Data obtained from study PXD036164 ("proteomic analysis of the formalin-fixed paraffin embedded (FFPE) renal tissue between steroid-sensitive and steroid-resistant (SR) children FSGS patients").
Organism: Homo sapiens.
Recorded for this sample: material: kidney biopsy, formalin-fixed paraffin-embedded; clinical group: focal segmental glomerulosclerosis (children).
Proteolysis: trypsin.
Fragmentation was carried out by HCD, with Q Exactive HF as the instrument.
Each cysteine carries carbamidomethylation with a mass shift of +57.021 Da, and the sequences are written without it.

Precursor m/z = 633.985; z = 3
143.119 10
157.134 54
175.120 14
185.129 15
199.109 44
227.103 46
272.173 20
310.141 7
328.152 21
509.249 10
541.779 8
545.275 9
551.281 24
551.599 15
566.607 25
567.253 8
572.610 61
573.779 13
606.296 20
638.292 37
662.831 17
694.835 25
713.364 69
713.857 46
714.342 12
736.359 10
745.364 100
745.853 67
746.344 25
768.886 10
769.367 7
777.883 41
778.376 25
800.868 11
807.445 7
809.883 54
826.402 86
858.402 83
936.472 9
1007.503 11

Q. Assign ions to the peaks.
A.
m/z 175.120: y_1 +R
m/z 272.173: y_2 +P
m/z 509.249: y_8(2+)
m/z 573.779: y_9(2+) +E
m/z 638.292: y_10(2+) +E
m/z 694.835: y_11(2+) +I
m/z 745.364: y_12(2+) +T
m/z 809.883: y_13(2+) +E
m/z 858.402: y_14(2+) +P
m/z 572.610: y_14(3+)
m/z 185.129: b_2 +AL
m/z 606.296: y_10-CH4SO(2+)
m/z 713.364: y_12-CH4SO(2+)
m/z 736.359: y_12-H2O(2+)
m/z 777.883: y_13-CH4SO(2+)
m/z 800.868: y_13-H2O(2+)
m/z 936.472: b_9-H2O
m/z 157.134: a_2
m/z 310.141: int(PET-H2O)
m/z 328.152: int(PET)

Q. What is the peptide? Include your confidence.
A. ALPETIEEAENM[Oxidation]QRPR
Confidence: very strong
Next best: none